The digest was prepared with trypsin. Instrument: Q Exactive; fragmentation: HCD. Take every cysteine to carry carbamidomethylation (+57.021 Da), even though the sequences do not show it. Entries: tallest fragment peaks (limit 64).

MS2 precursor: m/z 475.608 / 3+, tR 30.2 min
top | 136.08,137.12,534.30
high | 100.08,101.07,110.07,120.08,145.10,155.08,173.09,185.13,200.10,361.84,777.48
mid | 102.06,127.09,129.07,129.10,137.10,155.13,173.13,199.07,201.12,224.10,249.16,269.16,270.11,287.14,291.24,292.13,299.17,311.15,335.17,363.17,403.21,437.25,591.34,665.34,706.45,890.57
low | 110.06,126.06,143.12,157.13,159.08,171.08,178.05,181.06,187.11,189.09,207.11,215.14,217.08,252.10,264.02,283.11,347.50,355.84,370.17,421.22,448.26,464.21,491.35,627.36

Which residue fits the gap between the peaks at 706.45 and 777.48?
The distance between the peaks is 71.03, which fits the residue mass of alanine (A), 71.04.

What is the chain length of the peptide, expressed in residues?
14 residues long.

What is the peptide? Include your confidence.
ATAGAYIASQTVK[+8.0142]K[+8.0142] (high, 99%)

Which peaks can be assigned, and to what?
101.07 (imm(Q)), 136.08 (imm(Y)), 137.12 (y1-H2O), 145.10 (a2), 155.08 (b2-H2O), 155.13 (y1), 173.09 (b2), 200.10 (internal AGA), 287.14 (internal ASQ), 291.24 (y2), 292.13 (internal GAY), 363.17 (internal AGAY), 491.35 (y4), 591.34 (y11 2+), 706.45 (y6), 777.48 (y7), 890.57 (y8)

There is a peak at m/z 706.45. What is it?
m/z 706.45: y6, the last 6 residues (SQTVKK), charge 1+.

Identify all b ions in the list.
b2.

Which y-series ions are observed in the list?
y1, y2, y4, y6, y7, y8 and y11.

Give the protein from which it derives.
Proteasome subunit beta type-5 (PSMB5, P28074, Homo sapiens), residues 79 to 92.